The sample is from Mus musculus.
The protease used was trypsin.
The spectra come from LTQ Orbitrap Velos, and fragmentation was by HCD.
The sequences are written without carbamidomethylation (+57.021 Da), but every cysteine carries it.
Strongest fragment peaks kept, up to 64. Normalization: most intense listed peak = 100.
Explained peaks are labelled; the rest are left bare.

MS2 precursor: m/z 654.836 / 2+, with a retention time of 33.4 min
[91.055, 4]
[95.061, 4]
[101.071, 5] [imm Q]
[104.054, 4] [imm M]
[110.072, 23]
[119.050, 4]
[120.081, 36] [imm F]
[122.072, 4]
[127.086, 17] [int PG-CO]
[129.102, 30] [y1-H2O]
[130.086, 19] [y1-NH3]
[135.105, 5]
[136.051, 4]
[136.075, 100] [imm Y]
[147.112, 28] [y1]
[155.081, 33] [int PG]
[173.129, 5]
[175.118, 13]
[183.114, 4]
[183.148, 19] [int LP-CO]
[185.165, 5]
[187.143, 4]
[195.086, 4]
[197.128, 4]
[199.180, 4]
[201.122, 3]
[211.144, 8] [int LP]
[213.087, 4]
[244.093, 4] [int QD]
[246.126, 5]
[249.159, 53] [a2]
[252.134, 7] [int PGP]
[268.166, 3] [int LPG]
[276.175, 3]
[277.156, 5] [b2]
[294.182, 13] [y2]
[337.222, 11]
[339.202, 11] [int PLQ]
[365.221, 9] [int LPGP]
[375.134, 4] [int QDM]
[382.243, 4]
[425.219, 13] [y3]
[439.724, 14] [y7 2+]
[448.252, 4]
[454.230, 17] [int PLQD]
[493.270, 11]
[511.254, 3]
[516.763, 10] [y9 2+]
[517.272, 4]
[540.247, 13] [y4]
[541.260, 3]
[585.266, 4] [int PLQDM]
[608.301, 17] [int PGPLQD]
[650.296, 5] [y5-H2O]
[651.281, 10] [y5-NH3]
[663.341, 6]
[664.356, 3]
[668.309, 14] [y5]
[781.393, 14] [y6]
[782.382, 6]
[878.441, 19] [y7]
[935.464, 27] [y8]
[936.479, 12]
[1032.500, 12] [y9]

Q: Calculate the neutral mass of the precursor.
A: The calculation (m/z − 1.00728) × 2 returns 1307.657 Da.

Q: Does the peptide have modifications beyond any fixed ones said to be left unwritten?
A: No.

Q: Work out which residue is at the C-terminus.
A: K, lysine.

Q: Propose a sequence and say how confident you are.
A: YLPGPLQDMFK 99%

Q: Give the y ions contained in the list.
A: y1, y2, y3, y4, y5, y6, y7, y8 and y9.